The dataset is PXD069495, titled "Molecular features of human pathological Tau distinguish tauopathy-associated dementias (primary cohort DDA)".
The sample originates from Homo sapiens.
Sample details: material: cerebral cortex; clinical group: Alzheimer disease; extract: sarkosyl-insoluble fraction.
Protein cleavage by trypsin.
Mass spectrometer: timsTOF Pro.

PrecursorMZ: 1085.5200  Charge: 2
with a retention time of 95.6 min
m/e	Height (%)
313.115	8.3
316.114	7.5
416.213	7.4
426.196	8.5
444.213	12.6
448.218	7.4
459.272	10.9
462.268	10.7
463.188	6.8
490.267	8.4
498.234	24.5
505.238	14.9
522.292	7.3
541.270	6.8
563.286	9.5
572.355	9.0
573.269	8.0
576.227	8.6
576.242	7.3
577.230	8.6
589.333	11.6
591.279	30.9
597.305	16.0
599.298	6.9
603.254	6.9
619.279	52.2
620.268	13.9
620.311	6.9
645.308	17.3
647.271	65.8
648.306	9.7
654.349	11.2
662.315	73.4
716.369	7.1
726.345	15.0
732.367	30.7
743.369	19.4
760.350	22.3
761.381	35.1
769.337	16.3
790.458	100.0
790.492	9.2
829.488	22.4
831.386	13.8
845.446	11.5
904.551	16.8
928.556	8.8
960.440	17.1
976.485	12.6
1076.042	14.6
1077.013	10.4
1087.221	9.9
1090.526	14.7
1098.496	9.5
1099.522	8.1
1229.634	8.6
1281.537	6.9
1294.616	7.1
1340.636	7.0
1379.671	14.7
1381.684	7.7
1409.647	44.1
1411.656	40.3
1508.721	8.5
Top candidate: GDSALFAVN(deam)GFNMLINGGSER - high, 98%
Modified residues: deamidation on N9
Elemental formula: C93H144N26O32S
Calculated mass: 2169.0161 Da
Share of listed intensity explained: 39%
Cleavages seen: 12 of 20
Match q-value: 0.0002
Source protein: Microtubule-associated protein 1B (MAP1B, P46821)
Residues: 270-290
Species: Homo sapiens
Neutral mass: 2169.025 Da
Fragment assignments: b(4)-H2O 313.115, a(5) 416.213, b(5)-H2O 426.196, b(5) 444.213, y(4) 448.218, y(5) 505.238, a(6) 563.286, b(6)-H2O 573.269, b(6) 591.279, y(6) 619.279, b(7) 662.315, y(7) 732.367, b(8)-H2O 743.369, b(8) 761.381, y(8) 845.446, y(9) 976.485, parent-NH3++ 1077.013, y(10) 1090.526, y(12) 1294.616, y(13) 1409.647, y(14) 1508.721